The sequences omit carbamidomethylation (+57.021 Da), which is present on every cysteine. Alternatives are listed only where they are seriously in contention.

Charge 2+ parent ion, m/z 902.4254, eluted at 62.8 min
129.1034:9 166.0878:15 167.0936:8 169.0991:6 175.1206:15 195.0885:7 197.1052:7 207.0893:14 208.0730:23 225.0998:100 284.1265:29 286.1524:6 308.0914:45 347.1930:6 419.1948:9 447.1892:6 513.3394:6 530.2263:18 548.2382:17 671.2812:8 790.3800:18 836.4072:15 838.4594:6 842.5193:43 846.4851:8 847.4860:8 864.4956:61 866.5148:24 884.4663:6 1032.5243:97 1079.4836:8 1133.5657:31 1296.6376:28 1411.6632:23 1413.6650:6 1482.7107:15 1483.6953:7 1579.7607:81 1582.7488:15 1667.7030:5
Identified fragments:
175.1206	y1 +R
836.4072	y7
1032.5243	y9 +PV
1133.5657	y10 +T
1296.6376	y11 +Y
1411.6632	y12 +D
1482.7107	y13 +A
1579.7607	y14 +P
790.3800	y14++
225.0998	b2 +SH
671.2812	b6
207.0893	b2-H2O
197.1052	a2
169.0991	internal PA
284.1265	internal PAD
447.1892	internal PADY
548.2382	internal PADYT
Peptide call: SHPADYTPVCTSELAR - firm, 99%
Elemental formula: C76H118N22O27S
Calculated mass: 1802.8257 Da
Error: +5.8 ppm
Explained intensity: 60%
Bonds covered: 8 of 15
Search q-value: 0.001
Peptide ends: one end was not made by the enzyme
Order taken from the database: S1-H2, P8-V9, C10-A15

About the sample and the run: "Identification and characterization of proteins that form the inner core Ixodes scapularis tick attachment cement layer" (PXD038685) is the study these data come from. Species listed for the study: Ixodes scapularis and Oryctolagus cuniculus. The sample: extract: urea protein extract, trypsin digest. Proteolysis: trypsin. For these measurements the instrument was Q Exactive HF.